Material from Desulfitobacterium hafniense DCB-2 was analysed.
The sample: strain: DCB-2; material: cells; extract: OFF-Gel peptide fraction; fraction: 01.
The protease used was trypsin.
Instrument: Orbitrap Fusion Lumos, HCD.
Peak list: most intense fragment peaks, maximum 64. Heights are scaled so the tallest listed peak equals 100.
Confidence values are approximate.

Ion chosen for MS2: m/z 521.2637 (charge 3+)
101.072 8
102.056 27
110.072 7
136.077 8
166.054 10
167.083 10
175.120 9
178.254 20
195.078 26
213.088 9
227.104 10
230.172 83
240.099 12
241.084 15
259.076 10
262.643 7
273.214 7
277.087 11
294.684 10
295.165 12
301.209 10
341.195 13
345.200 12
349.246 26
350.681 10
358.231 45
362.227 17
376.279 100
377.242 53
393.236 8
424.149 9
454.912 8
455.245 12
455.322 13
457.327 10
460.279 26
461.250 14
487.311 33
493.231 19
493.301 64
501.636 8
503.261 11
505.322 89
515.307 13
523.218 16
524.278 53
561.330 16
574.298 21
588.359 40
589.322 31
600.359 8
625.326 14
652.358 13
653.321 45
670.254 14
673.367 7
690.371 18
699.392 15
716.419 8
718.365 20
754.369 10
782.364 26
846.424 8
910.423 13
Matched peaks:
376.279,y1
505.322,y2
230.172,whole tag
377.242,b1
524.278,b2
653.321,b3
588.359,y3-CH4SO
487.311,y2-H2O
589.322,b3-CH4SO
102.056,imm(E)
782.364,b4
460.279,b2-CH4SO
349.246,a1
718.365,b4-CH4SO
625.326,a3
652.358,y3
910.423,b5
754.369,a4
101.072,imm(Q)
846.424,b5-CH4SO
716.419,y4-CH4SO
Best match: [TMT6plex]-FM[Oxidation]EEQM[Oxidation]EK[TMT6plex] (confident)
Modified residues: a TMT 6/10/11-plex tag on the N-terminus, oxidation on M2, oxidation on M6 and a TMT 6/10/11-plex tag on K8 | Bonds covered: 7 of 7 | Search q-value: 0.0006 | Protein match: ATP-dependent DNA helicase RecG (Dhaf_3834, B8FS62) | Species: Desulfitobacterium hafniense | Order not fixed by the main ion series: none